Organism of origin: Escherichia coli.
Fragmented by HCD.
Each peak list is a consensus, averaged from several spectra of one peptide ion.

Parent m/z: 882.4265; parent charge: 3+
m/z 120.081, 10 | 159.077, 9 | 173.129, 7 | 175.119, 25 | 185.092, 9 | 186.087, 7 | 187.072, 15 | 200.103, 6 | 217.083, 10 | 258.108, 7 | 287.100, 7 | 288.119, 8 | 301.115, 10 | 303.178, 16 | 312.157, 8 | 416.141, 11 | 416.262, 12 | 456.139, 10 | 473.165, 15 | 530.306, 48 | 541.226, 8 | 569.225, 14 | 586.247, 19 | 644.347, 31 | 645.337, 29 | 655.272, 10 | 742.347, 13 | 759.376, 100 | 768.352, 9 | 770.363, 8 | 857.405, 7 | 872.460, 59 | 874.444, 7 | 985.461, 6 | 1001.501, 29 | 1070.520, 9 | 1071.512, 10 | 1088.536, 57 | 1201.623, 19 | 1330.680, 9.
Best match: N[Deamidated]ANDGISLAQTTEGALSEINN[Deamidated]NLQR, tentative, 40%; NAN[Deamidated]DGISLAQTTEGALSEINN[Deamidated]NLQR, speculative, 30%; N[Deamidated]ANDGISLAQTTEGALSEIN[Deamidated]NNLQR, speculative, 10%; NAN[Deamidated]DGISLAQTTEGALSEIN[Deamidated]NNLQR, speculative, 10%
These differ only in where the modification sits.
Assignments for the leading candidate:
175.119: y1+
303.178: y2+
416.262: y3+
530.306: y4+
645.337: y5+
759.376: y6+
872.460: y7+
1001.501: y8+
1088.536: y9+
1201.623: y10+
187.072: b2+
301.115: b3+
416.141: b4+
473.165: b5+
586.247: b6+
857.405: b9+
985.461: b10+
742.347: y6-NH3+
1070.520: y9-H2O+
1071.512: y9-NH3+
456.139: b5-NH3+
569.225: b6-NH3+
655.272: b7-H2O+
768.352: b8-H2O+
159.077: a2+
186.087: internal AN
200.103: internal AQ
217.083: internal SE
258.108: internal EGA
287.100: internal NDG
288.119: internal TEG